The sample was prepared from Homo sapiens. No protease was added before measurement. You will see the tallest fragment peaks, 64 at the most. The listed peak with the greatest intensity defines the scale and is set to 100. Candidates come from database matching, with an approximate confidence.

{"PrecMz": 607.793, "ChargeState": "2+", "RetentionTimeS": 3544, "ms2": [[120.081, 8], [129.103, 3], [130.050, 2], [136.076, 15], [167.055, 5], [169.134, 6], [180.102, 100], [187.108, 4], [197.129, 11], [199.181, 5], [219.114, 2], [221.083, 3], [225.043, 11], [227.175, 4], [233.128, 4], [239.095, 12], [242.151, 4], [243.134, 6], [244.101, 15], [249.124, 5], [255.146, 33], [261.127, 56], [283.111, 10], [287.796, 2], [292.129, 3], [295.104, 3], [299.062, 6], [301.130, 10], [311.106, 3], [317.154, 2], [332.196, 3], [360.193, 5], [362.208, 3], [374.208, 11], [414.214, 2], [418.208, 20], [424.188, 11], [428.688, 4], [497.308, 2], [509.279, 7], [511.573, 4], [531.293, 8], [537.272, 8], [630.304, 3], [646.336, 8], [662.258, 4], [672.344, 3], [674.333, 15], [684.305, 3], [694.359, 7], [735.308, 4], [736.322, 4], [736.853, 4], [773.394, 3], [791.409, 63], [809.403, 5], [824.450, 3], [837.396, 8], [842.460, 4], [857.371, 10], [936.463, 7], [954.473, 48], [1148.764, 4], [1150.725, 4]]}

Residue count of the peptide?
Length: 9 residues.

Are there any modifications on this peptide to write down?
Yes, list oxidation on M2.

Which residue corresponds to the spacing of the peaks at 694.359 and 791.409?
gap=97.050; residue=proline (P); residue mass=97.053

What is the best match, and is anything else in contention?
LM[Oxidation]YPYIYHV
Match confidence: 0.99

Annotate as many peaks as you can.
791.409 (y6); 261.127 (b2); 954.473 (y7); 255.146 (y2); 418.208 (y3); 136.076 (Imm-Y); 674.333 (internal-PYIYH); 197.129 (b2-CH4SO); 374.208 (internal-PYI); 424.188 (b3); 283.111 (internal-M[Oxidation]Y-CO); 301.130 (internal-YH); 531.293 (y4); 537.272 (internal-YPYI); 694.359 (y5); 360.193 (b3-CH4SO); 684.305 (b5); 311.106 (internal-M[Oxidation]Y); 414.214 (internal-IYH)